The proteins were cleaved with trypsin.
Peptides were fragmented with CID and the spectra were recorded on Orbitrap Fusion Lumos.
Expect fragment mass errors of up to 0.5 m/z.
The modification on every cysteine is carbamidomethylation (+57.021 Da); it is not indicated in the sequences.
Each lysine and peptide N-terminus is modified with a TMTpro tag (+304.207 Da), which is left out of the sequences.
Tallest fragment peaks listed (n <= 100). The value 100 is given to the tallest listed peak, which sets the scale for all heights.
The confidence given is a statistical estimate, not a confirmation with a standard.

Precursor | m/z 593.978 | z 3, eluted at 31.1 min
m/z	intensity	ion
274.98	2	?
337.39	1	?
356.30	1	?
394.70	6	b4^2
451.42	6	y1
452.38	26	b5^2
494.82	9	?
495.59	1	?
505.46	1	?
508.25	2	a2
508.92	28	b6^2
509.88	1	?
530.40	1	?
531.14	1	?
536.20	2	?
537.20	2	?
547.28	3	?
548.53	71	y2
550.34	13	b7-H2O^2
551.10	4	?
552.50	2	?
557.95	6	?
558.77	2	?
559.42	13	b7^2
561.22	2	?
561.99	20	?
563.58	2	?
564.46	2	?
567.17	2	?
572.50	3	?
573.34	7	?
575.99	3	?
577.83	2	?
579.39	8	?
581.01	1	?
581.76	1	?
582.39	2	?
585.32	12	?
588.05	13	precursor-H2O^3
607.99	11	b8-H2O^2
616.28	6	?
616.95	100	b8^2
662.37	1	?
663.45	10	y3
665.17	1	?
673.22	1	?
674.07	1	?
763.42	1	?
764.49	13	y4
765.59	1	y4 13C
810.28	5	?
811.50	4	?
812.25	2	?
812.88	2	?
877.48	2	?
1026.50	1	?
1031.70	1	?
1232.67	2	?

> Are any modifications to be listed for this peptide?
None.

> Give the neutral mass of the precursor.
With 1.00728 as the proton mass, (m/z − 1.00728) × 3 = 1778.912 Da.

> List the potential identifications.
1. ACHDDITDPK, very strong, 99%

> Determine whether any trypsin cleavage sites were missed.
The peptide contains none.

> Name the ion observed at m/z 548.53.
mz=548.53; ion=y2; description=the last 2 residues (PK), charge 1+